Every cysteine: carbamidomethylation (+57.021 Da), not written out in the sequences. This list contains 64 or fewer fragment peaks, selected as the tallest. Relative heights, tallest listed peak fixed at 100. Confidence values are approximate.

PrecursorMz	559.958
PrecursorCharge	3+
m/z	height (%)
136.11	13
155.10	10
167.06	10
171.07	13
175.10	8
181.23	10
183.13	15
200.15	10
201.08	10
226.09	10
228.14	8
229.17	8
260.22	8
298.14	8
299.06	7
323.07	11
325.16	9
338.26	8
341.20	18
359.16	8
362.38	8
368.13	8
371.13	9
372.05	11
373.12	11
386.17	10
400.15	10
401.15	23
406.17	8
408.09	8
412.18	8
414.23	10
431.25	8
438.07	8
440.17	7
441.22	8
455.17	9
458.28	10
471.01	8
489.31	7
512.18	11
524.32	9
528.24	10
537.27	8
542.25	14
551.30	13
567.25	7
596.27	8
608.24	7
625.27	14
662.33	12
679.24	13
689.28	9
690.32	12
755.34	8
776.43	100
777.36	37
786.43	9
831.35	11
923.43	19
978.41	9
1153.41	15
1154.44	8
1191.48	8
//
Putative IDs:
  VEAIDNIFPQVNYR (99%)
Modified residues: none; Explained intensity: 35%; Cleavages seen: 8 of 13; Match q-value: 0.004; Observed mass: 1676.852 Da; Order not fixed by the main ion series: V1-A3, I4-D5, N6-I7, V11-N12
Labelled peaks: 136.11 (immonium Y); 175.10 (y1); 201.08 (a2); 338.26 (y2); 528.24 (b5); 551.30 (y4); 625.27 (b6-NH3); 679.24 (y5); 690.32 (y11(2+)); 755.34 (b7); 776.43 (y6); 777.36 (y6 M+1); 923.43 (y7)

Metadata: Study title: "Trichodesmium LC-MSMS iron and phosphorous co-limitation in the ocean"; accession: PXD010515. Species of origin: Trichodesmium erythraeum IMS101. Recorded for this sample: strain: IMS101. Proteolysis: trypsin. The mass spectrometer used for acquisition was Orbitrap Fusion. Fragment tolerance: 0.5 m/z.